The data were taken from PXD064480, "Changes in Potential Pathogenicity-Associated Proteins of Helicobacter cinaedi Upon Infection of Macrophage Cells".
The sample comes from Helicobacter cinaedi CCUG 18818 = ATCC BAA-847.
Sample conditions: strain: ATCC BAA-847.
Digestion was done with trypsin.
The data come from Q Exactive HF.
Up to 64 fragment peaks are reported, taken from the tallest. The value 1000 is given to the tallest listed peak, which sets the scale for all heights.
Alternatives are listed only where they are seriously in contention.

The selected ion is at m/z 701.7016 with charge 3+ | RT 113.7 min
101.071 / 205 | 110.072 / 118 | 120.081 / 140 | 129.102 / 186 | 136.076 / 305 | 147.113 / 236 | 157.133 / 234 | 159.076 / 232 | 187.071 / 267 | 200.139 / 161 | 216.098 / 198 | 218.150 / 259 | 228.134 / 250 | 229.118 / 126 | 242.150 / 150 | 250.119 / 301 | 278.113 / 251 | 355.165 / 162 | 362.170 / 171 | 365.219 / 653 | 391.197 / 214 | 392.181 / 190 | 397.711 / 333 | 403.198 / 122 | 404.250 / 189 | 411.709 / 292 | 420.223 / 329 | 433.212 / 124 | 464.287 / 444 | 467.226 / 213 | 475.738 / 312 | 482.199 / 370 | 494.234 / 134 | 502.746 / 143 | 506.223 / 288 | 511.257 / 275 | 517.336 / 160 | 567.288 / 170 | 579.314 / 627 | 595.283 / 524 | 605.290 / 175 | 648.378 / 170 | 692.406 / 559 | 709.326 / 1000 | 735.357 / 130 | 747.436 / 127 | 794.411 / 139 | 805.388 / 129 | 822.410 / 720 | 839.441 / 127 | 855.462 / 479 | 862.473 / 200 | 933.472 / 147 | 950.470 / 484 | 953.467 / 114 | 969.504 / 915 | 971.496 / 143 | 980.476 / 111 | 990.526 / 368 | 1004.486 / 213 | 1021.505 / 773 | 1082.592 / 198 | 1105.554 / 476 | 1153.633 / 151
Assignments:
y1 +K	147.113
y2 +A	218.150
y3 +F	365.219
y4 +V	464.287
y5 +D	579.314
y7 +YI	855.462
y8 +N	969.504
y9 +I	1082.592
y10 +A	1153.633
b2 +SQ	216.098
b4 +EH	482.199
b5 +I	595.283
b6 +N	709.326
b6 2+	355.165
b7 +L	822.410
b7 2+	411.709
b8 +Q	950.470
b8 2+	475.738
b9 +A	1021.505
b9 2+	511.257
y1-H2O	129.102
y2-H2O	200.139
b7-NH3	805.388
b7-NH3 2+	403.198
b8-NH3 2+	467.226
b9-NH3	1004.486
b9-NH3 2+	502.746
a5	567.288
a7	794.411
internal-IN	228.134
internal-ID	229.118
internal-LQ	242.150
internal-NY-CO	250.119
internal-NY	278.113
internal-DVF	362.170
internal-INY	391.197
internal-YID	392.181
internal-EHIN	494.234
internal-NYID	506.223
immonium Q	101.071
immonium H	110.072
immonium F	120.081
immonium Y	136.076
Interpretation: SQEHINLQAINYIDVFAK
Match confidence: 99%
PTMs: none
Formula: C95H147N25O29
Matched intensity: 74%
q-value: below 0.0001
Residues the ladder does not order: S1-Q2, E3-H4, Y12-I13